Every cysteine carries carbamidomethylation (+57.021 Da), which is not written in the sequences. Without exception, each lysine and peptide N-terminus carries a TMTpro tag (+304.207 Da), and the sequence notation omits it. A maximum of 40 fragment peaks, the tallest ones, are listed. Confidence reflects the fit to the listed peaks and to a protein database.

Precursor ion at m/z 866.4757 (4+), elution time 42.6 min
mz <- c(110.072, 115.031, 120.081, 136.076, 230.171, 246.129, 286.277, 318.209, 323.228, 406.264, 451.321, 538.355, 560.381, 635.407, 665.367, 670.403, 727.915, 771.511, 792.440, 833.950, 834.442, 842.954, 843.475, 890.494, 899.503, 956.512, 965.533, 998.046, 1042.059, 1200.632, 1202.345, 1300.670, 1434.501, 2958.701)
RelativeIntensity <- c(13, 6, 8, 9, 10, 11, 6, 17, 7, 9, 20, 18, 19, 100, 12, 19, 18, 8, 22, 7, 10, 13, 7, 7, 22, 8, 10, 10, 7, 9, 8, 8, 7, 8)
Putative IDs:
1) TVCIEKNETLGGTCLNVGCIPSK [90%]
Modified residues: only the fixed ones; Molecular formula: C129[13C]21H255N33[15N]6O46S3; Error: +6.8 ppm; Matched intensity: 45%; From protein: Dihydrolipoyl dehydrogenase, mitochondrial (Dld, O08749); Position in protein: 67-89
Peak labels: y3++ at 318.209 | b1 at 406.264 | y1 at 451.321 | y2 at 538.355 | y3 at 635.407 | b3 at 665.367 | b6++ at 670.403 | b9-NH3++ at 833.950 | b13-NH3++ at 998.046

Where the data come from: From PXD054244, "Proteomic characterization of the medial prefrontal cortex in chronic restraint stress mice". The sample derives from Mus musculus. Conditions of this sample: material: medial prefrontal cortex. The proteins were cleaved with trypsin. MS used: Orbitrap Fusion Lumos.